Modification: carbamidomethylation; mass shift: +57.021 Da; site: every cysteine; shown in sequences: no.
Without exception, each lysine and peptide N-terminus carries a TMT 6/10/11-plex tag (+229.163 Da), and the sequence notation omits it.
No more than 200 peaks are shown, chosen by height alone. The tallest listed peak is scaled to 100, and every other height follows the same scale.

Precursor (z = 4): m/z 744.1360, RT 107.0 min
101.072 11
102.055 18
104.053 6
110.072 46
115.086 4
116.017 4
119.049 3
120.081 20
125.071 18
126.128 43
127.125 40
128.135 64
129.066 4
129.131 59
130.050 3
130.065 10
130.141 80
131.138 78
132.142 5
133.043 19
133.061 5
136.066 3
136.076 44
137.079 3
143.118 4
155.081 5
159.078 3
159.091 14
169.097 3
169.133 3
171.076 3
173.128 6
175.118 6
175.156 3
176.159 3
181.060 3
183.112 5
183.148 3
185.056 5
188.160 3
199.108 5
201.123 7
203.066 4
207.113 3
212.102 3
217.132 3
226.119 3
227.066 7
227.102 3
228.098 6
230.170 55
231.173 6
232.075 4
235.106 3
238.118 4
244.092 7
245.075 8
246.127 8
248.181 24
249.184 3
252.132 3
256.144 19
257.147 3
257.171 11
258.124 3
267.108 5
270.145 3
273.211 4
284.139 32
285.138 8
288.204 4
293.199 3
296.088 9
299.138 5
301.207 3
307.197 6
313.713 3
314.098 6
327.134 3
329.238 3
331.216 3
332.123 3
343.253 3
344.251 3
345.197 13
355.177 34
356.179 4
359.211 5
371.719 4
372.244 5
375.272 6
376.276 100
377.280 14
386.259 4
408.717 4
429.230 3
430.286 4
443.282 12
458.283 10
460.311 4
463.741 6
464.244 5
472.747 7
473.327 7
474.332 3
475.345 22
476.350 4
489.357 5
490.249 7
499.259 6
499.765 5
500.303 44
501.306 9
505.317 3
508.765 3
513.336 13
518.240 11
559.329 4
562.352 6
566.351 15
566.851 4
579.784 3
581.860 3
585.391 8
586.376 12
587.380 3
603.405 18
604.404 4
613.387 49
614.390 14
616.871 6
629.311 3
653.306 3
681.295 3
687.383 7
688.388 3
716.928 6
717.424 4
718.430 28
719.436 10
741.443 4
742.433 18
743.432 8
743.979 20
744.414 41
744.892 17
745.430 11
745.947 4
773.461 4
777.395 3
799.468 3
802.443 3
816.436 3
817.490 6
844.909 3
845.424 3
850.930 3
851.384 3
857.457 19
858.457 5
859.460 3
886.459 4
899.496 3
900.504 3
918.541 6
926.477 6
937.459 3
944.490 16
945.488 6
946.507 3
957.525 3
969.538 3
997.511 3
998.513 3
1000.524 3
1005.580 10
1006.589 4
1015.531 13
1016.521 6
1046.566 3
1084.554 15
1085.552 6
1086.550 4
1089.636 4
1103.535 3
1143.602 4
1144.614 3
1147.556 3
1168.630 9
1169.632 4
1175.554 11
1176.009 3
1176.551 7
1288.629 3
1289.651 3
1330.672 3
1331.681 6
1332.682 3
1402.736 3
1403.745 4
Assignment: AAAGIEDSACIPWAYYSTVDQVK, 99%
Monoisotopic mass: 2972.4996 Da; Precursor error: +5.2 ppm; Intensity explained: 64%; Backbone bonds with an ion: 20 of 22; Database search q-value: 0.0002; Observed mass: 2972.515 Da
Explained peaks:
mz,ion
101.07,Q immonium
102.06,E immonium
126.13,reporter
127.13,reporter
128.14,reporter
129.07,int(AG)
129.13,reporter
130.14,reporter
131.14,reporter
132.14,reporter 13C
133.04,C(cam) immonium
136.08,Y immonium
137.08,Y immonium 13C
159.08,int(SA)
159.09,W immonium
173.13,int(TV-CO)
183.11,int(TV-H2O)
185.06,int(DS-H2O)
201.12,int(TV)
203.07,int(DS)
207.11,int(AY-CO)
227.07,int(ED-H2O)
230.17,whole tag
231.17,whole tag 13C
232.08,int(AC)
235.11,int(AY)
244.09,int(DQ)
245.08,int(ED)
256.14,int(PW-CO)
257.15,int(PW-CO) 13C
258.12,int(WA)
273.21,a1
284.14,int(PW)
299.14,int(YY-CO)
301.21,b1
327.13,int(YY)
344.25,a2
355.18,int(PWA)
356.18,int(PWA) 13C
372.24,b2
376.28,y1
377.28,y1 13C
443.28,b3
475.35,y2
476.35,y2 13C
500.30,b4
501.31,b4 13C
518.24,int(PWAY)
585.39,y3-H2O
586.38,y3-NH3
587.38,y3-NH3 13C
603.41,y3
604.40,y3 13C
613.39,b5
614.39,b5 13C
718.43,y4
719.44,y4 13C
742.43,b6
743.43,b6 13C
817.49,y5
857.46,b7
858.46,b7 13C
859.46,b7 13C2
918.54,y6
926.48,b8-H2O
944.49,b8
945.49,b8 13C
997.51,b9-H2O
998.51,b9-H2O 13C
1005.58,y7
1006.59,y7 13C
1015.53,b9
1147.56,a10
1168.63,y8
1169.63,y8 13C
1175.55,b10
1176.55,b10 13C
1288.63,b11
1402.74,y10
1403.75,y10 13C

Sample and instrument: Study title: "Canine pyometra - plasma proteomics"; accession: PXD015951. The biological source of the sample is Canis lupus familiaris. The sample: material: blood plasma. Digestion enzyme: trypsin. Instrument = Q Exactive Plus.